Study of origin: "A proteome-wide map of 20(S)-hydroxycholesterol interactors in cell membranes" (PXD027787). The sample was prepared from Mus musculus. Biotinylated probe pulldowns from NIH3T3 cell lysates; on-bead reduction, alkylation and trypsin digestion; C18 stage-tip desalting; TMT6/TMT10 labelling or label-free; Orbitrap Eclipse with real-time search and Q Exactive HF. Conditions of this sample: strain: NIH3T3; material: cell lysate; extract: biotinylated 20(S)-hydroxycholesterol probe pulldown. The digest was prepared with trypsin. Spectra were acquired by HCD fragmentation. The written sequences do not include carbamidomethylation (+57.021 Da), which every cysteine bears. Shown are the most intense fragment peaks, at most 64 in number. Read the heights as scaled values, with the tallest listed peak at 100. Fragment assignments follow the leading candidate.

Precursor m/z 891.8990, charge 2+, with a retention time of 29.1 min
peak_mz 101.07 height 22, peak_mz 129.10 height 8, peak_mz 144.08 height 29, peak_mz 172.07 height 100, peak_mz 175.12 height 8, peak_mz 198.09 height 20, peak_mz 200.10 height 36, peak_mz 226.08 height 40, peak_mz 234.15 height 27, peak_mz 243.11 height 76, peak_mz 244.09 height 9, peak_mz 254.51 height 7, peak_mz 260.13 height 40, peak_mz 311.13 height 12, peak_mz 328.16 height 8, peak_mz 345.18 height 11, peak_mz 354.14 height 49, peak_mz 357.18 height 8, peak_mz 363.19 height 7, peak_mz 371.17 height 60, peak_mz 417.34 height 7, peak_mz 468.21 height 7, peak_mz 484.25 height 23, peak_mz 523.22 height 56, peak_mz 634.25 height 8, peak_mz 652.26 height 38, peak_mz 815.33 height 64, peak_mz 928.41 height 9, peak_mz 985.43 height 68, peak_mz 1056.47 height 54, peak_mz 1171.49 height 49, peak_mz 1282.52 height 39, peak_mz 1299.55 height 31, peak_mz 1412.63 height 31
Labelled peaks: 172.07: b1 | 243.11: b2 | 985.43: y8 | 815.33: y6 | 371.17: b3 | 523.22: y4 | 1056.47: y9 | 354.14: b3-NH3 | 1171.49: y10 | 226.08: b2-NH3 | 1282.52: y11-NH3 | 652.26: y5 | 200.10: int(AQ) | 1412.63: y12 | 1299.55: y11 | 144.08: a1 | 234.15: y2 | 484.25: b4 | 101.07: immonium Q | 345.18: y3-H2O | 928.41: y7 | 244.09: int(QD) | 634.25: y5-H2O | 129.10: y1-H2O | 357.18: int(LQD) | 363.19: y3
Proposed peptide: (carb)-QAQLQDAGIYECESK
Match probability: 90%
PTMs: carbamylation on the N-terminus
Elemental formula: C73H115N21O29S
Mass error: -3.1 ppm
Backbone bonds with an ion: 13 of 14
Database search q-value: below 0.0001
From protein: Vascular cell adhesion protein 1 (Vcam1, P29533)
Species: Mus musculus